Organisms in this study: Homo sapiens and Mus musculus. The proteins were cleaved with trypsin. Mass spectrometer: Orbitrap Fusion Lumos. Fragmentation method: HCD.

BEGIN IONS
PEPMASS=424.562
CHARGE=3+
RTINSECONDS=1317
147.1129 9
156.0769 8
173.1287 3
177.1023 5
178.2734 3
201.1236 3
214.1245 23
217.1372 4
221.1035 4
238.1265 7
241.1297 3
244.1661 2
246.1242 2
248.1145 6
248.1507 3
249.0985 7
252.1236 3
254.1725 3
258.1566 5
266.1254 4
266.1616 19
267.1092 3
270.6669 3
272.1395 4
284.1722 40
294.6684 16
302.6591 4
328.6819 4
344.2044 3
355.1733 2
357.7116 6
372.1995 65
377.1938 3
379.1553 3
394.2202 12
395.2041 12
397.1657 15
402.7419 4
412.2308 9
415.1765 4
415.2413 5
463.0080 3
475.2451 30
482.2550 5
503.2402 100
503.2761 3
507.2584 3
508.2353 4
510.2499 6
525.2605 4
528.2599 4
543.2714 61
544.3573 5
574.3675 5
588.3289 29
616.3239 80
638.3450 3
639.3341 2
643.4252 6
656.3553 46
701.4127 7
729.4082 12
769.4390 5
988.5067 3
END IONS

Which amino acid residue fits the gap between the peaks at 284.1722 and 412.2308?
The two peaks differ by 128.0586; this matches glutamine (Q), residue mass 128.0586.

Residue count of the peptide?
10 residues.

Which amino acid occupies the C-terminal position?
K (lysine).

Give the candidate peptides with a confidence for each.
TRNMLIMQHK
Match confidence: secure, 99%

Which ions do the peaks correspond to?
ion	m/z
y1	147.11
b2-NH3	241.13
b4++	252.12
b2	258.16
QH internal	266.13
y2-H2O	266.16
y4++	272.14
y2	284.17
y5++	328.68
a3	344.20
b3-NH3	355.17
b3	372.20
y3-H2O	394.22
y3-NH3	395.20
MQH internal	397.17
y3	412.23
a4	475.25
b4	503.24
IMQH internal	510.25
y4-H2O	525.26
y4	543.27
a5	588.33
b5	616.32
y5-NH3	639.33
y5	656.36
a6	701.41
b6	729.41
y6	769.44
b8	988.51

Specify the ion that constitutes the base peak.
It is b4 at m/z 503.2402: the first 4 residues (TRNM), charge 1+.